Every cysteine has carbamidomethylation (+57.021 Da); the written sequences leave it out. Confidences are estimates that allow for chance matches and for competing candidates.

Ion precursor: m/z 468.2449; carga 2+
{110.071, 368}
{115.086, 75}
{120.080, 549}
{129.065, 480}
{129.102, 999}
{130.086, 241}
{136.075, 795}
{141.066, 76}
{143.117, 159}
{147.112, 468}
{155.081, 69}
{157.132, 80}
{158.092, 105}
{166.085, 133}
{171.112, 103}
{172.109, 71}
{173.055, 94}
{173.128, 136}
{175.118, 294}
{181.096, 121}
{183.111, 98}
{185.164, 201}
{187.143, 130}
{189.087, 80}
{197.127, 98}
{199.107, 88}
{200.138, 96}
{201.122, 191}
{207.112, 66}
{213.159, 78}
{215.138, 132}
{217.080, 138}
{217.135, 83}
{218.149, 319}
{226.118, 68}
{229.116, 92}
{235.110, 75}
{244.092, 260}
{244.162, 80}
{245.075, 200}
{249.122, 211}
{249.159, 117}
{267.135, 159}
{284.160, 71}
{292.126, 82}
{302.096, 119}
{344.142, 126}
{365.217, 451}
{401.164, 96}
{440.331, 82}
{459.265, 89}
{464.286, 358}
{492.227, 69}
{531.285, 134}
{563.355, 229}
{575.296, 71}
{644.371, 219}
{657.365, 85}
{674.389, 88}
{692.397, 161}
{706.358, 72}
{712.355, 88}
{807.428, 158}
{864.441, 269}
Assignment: AGDEVVFAK
ID confidence: 99%
Mods: none | Theoretical neutral mass: 934.4760 Da | Precursor error: -0.8 ppm | Bond coverage: 8 of 8 | Precursor neutral mass: 934.475 Da | Residues the ladder does not order: none
Assignments:
147.112 → y1
218.149 → y2
365.217 → y3
464.286 → y4
563.355 → y5
692.397 → y6
807.428 → y7
864.441 → y8
129.065 → b2
244.092 → b3
129.102 → y1-H2O
130.086 → y1-NH3
200.138 → y2-H2O
201.122 → y2-NH3
674.389 → y6-H2O
302.096 → internal GDE
344.142 → internal DEV
401.164 → internal GDEV
120.080 → imm F

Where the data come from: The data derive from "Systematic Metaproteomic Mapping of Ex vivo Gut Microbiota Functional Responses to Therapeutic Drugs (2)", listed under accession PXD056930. Ex vivo fecal microbiota cultured with drugs; proteins trypsin-digested; label-free nanoLC-MS/MS on C18 tip column, 1 h gradient, Orbitrap Exploris 480, DDA top-15 HCD. Conditions of this sample: organism: human gut metagenome; material: feces (ex vivo cultured gut microbiota). The digesting enzyme was trypsin. Fragmentation by HCD; spectra measured on Orbitrap Exploris 480.